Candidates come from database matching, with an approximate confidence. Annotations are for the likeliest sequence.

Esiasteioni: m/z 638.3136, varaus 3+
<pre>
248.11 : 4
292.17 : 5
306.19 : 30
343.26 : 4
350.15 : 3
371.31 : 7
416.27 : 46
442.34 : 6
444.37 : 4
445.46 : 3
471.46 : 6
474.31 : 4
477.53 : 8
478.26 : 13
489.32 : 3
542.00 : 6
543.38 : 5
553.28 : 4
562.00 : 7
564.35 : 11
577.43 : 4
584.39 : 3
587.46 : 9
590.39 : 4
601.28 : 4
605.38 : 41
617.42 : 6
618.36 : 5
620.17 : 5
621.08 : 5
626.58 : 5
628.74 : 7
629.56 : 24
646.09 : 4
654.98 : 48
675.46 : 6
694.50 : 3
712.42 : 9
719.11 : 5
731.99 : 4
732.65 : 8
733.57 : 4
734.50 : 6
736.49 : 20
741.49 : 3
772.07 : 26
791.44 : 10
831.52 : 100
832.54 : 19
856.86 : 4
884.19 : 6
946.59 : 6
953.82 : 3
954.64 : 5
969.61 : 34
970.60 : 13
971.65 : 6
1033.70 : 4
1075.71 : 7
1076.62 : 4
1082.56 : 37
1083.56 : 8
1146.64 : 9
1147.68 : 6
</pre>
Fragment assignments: 831.52 y8, 654.98 y12^2, 416.27 y8^2, 605.38 b6, 1082.56 b10, 772.07 y14^2, 736.49 y13^2, 832.54 y8+i, 564.35 y5, 791.44 b8, 587.46 b6-18, 1083.56 b10+i, 371.31 b4, 562.00 y10^2, 884.19 b17^2, 542.00 b10^2, 734.50 y7, 442.34 b5, 675.46 b13^2, 719.11 b14^2, 626.58 y11^2, 954.64 b9, 590.39 b11^2, 343.26 a4, 577.43 a6
Proposed sequence: LSAVAYGEYQPVASNDTK
Reliability: 99%
Mods: none; Formula: C84H129N21O30; Calculated monoisotopic mass: 1911.9214 Da; Error: -1.3 ppm; Bonds covered: 11 of 17; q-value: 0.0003

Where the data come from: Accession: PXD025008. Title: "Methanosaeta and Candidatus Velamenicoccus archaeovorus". Sample conditions: run type: fraction series; organism: Methanosaeta and Candidatus Velamenicoccus archaeovorus (enrichment culture); material: cells; medium: methanogenic medium with limonene as carbon source; extract: 10 000 S pellet (10kS cells); fraction: gel slice 10. Enzyme used for proteolysis: trypsin. Acquisition details: instrument LTQ Orbitrap Velos, fragmentation CID. The fragment scans are low resolution (about ±0.5 m/z).